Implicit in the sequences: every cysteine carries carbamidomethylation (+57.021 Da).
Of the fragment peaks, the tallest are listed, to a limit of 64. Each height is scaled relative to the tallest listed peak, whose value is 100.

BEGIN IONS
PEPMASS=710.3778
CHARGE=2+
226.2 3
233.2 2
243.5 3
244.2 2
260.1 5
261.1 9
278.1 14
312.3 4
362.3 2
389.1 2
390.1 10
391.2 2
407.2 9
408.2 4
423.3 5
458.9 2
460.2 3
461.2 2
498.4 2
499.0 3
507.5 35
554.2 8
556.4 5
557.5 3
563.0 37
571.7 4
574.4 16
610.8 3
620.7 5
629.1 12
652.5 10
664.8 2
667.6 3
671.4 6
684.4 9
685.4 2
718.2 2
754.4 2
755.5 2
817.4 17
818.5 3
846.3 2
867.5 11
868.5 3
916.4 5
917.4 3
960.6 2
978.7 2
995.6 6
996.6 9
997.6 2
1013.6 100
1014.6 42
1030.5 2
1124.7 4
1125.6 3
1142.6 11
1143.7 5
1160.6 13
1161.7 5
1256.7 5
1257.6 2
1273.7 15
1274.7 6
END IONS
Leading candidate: YNEPVDKNSLLK (confidence 99%)
Bonds covered: 10 of 11 | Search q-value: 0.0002 | Source protein: Type II restriction enzyme BsuMI component YdiR (ydiR, O35025) | Observed mass: 1418.741 Da
Marked peaks: 261.1: b2-NH3 | 278.1: b2 | 389.1: b3-H2O | 390.1: b3-NH3 | 391.2: b3-NH3 M+1 | 407.2: b3 | 458.9: y8++ | 460.2: y4 | 507.5: y9++ | 556.4: y5-H2O | 563.0: y10-H2O++ | 574.4: y5 | 629.1: y11++ | 684.4: y6-H2O | 718.2: b6 | 817.4: y7 | 818.5: y7 M+1 | 846.3: b7 | 960.6: b8 | 995.6: y9-H2O | 996.6: y9-NH3 | 997.6: y9-NH3 M+1 | 1013.6: y9 | 1014.6: y9 M+1 | 1030.5: b9-NH3 | 1124.7: y10-H2O | 1142.6: y10 | 1160.6: b10 | 1161.7: b10 M+1 | 1273.7: b11 | 1274.7: b11 M+1

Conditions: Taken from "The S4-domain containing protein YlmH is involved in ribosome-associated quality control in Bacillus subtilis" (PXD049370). Sample: Bacillus subtilis subsp. subtilis str. 168. The sample: strain: 168; material: cells; medium: LB; extract: anti-FLAG affinity pull-down, in-gel tryptic digest. Digested with trypsin. Analysis was carried out on Q Exactive Plus. Fragments were measured at unit resolution, so match them within 0.5 m/z.